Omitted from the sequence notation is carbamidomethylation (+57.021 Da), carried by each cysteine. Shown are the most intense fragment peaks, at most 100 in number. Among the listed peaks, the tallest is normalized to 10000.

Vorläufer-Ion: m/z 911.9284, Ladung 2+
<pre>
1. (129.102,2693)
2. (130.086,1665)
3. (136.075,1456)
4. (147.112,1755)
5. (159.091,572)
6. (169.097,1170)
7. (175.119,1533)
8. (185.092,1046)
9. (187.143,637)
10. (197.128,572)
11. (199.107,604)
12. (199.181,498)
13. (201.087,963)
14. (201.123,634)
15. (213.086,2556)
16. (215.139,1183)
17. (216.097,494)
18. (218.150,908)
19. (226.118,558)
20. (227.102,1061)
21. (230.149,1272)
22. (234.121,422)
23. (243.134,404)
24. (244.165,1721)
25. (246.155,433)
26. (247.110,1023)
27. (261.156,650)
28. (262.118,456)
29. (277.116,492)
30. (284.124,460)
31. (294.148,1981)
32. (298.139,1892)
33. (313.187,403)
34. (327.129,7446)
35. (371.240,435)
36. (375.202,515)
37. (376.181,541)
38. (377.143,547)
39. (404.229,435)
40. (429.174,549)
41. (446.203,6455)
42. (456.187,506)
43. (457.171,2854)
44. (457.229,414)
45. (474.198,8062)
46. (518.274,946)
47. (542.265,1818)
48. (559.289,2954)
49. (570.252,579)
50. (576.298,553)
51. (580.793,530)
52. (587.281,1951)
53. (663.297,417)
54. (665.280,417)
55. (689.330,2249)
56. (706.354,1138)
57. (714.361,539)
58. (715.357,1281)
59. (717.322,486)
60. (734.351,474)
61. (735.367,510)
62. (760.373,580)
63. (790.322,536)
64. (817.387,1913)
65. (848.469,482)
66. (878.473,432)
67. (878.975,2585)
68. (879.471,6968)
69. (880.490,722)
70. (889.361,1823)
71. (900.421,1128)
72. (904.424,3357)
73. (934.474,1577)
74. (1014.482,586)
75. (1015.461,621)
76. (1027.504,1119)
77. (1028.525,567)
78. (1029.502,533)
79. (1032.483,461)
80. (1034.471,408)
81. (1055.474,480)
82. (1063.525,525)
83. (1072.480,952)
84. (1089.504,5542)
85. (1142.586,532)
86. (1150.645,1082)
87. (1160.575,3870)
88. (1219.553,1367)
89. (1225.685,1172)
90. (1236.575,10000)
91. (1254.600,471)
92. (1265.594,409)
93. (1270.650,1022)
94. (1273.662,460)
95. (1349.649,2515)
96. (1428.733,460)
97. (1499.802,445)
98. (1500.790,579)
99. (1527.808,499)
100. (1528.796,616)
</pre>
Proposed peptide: PDNFIFGQSGAGNNWAK
Posterior probability: 0.99
Chemical formula: C82H115N23O25 | Precursor error: -0.7 ppm | Share of listed intensity explained: 57% | Bonds covered: 14 of 16 | From protein: Tubulin beta-3 chain (Tubb3, Q9ERD7) | Order taken from the database: P1-D2, G12-N13
Assigned peaks:
147.112,y1
218.150,y2
404.229,y3
518.274,y4
689.330,y6
760.373,y7
817.387,y8
904.424,y9
1032.483,y10
1089.504,y11
1236.575,y12
1349.649,y13
213.086,b2
327.129,b3
474.198,b4
587.281,b5
734.351,b6
129.102,y1-18
130.086,y1-17
201.123,y2-17
1014.482,y10-18
1015.461,y10-17
1072.480,y11-17
1219.553,y12-17
456.187,b4-18
457.171,b4-17
570.252,b5-17
717.322,b6-17
185.092,a2
446.203,a4
559.289,a5
706.354,a6
216.097,int(QS)
234.121,int(NF-28)
262.118,int(NF)
375.202,int(NFI)
377.143,int(DNF)
159.091,Imm-W

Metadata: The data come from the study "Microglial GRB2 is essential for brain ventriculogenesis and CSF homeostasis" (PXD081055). In terms of species, the sample is from Mus musculus. Recorded for this sample: material: whole brain; genotype: wild type (Grb2 fl/fl control). Enzyme used for proteolysis: trypsin. Instrument: Q Exactive Plus; fragmentation: HCD.